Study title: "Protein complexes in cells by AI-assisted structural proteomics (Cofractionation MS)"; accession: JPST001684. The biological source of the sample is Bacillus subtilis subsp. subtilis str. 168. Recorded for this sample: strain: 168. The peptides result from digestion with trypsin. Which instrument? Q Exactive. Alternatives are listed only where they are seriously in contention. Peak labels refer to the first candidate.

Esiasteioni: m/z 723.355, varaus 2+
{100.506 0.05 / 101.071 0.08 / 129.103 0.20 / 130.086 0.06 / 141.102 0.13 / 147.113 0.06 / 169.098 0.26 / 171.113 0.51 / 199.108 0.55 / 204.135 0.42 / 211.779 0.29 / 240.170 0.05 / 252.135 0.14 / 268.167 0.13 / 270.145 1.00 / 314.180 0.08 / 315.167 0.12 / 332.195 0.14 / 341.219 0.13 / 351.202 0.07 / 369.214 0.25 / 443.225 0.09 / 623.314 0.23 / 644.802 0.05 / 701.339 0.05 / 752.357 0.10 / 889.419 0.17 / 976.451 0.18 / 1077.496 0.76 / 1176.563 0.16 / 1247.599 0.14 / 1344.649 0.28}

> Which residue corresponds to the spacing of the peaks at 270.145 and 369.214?
The match is valine (V): gap 99.069, residue mass 99.068.

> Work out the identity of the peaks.
101.07,immonium Q
129.10,y1-H2O
130.09,y1-NH3
141.10,internal PA-CO
147.11,y1
169.10,internal PA
171.11,a2
199.11,b2
204.14,y2
252.14,b3-H2O
268.17,internal PAV
270.15,b3
314.18,y3-H2O
315.17,y3-NH3
332.20,y3
341.22,a4
351.20,b4-H2O
369.21,b4
443.23,y4-NH3
623.31,y5
752.36,y6
889.42,y7
976.45,y8
1077.50,y9
1176.56,y10
1247.60,y11
1344.65,y12

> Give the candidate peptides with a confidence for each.
TPAVTSHEYQQGK
Probability: 99%
Lower-ranked matches: none

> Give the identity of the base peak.
m/z 270.145 is labelled b3, which refers to the first 3 residues (TPA), charge 1+.

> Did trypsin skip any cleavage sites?
The peptide contains none.